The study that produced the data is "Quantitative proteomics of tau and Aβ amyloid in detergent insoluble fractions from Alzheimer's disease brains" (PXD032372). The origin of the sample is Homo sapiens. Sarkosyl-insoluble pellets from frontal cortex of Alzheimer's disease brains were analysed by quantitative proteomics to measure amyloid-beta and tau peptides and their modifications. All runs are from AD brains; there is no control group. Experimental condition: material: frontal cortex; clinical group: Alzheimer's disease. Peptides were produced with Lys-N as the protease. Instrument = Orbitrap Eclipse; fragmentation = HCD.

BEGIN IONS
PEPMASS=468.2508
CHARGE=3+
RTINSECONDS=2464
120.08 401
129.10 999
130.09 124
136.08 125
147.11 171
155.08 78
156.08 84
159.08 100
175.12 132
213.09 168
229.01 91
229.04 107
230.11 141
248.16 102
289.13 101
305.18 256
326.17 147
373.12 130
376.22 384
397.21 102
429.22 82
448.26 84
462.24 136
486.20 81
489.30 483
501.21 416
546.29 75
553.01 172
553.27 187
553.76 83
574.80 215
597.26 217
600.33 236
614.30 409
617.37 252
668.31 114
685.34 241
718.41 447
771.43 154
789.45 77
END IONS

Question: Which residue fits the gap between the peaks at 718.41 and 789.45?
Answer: The difference is 71.04, which corresponds to alanine (A), residue mass 71.04.

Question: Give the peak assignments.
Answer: y1-H2O = 129.10, y5 = 489.30, y7 = 718.41, b4 = 501.21, b5 = 614.30, y4 = 376.22, y3 = 305.18, y6 = 617.37, b6 = 685.34, y6-NH3 = 600.33, b5-NH3 = 597.26, y1 = 147.11, PD internal = 213.09, y8-H2O = 771.43, PDI internal = 326.17, TQ internal = 230.11, p-H2O+++ = 462.24, C[+57.0215]PD internal = 373.12, y1-NH3 = 130.09, b6-NH3 = 668.31, y2 = 248.16, PDIA internal = 397.21, b2 = 289.13, GT internal = 159.08, C[+57.0215]PDI internal = 486.20, y8 = 789.45

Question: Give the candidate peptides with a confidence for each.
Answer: KC[+57.0215]PDIATQLAGTK, 99%

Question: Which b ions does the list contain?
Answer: b2, b4, b5 and b6.

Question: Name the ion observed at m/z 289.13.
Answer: m/z 289.13, ion b2, the first 2 residues (KC), charge 1+.

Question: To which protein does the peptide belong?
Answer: Glutathione synthetase (GSS, P48637), residues 293 to 305.

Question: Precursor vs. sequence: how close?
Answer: Compared with the calculated m/z (468.2501), the error amounts to +1.4 ppm.